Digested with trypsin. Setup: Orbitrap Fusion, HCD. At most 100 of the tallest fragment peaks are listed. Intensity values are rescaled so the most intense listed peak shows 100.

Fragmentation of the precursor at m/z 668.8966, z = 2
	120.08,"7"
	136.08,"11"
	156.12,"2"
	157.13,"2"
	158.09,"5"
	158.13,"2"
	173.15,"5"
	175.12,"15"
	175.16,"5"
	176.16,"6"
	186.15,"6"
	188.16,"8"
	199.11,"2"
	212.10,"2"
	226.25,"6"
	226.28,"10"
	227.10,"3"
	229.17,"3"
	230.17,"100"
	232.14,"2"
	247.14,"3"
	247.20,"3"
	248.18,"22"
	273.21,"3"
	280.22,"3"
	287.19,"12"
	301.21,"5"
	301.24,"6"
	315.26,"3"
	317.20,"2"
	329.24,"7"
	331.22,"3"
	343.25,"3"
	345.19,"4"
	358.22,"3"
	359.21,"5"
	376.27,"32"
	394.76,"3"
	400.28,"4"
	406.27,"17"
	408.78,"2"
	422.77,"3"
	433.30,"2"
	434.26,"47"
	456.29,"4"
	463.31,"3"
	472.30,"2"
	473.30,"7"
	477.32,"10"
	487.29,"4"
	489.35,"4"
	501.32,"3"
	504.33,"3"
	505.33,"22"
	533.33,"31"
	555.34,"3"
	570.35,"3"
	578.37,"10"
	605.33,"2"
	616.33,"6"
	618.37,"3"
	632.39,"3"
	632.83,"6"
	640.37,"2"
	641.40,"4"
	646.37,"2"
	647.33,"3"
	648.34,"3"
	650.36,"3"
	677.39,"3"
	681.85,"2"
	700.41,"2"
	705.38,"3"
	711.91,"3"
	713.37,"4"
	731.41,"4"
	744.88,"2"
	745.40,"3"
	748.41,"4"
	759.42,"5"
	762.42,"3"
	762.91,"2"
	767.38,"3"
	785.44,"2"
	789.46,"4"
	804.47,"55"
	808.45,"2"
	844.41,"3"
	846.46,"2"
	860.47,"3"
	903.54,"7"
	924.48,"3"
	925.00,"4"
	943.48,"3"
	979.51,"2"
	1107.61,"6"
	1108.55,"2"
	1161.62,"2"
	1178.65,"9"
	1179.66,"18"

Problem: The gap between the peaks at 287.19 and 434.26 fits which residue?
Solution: Difference 147.07, in line with phenylalanine (F) (residue mass 147.07).

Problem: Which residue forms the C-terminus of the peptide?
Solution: Lysine [K].

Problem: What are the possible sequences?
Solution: [+229.1629]-GFVPETTK[+229.1629]
Probability correct: 98%

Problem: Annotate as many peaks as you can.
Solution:
m/z 120.08: imm. F
m/z 230.17: whole tag
m/z 287.19: b1
m/z 376.27: y1
m/z 406.27: a2
m/z 434.26: b2
m/z 477.32: y2
m/z 505.33: a3
m/z 533.33: b3
m/z 578.37: y3
m/z 759.42: b5
m/z 804.47: y5
m/z 860.47: b6
m/z 903.54: y6

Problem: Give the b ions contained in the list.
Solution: b1, b2, b3, b5 and b6.

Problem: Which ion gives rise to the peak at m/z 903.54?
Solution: The signal at m/z 903.54 corresponds to y6, namely the last 6 residues (VPETTK), charge 1+.

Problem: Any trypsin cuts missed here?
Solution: No site was missed.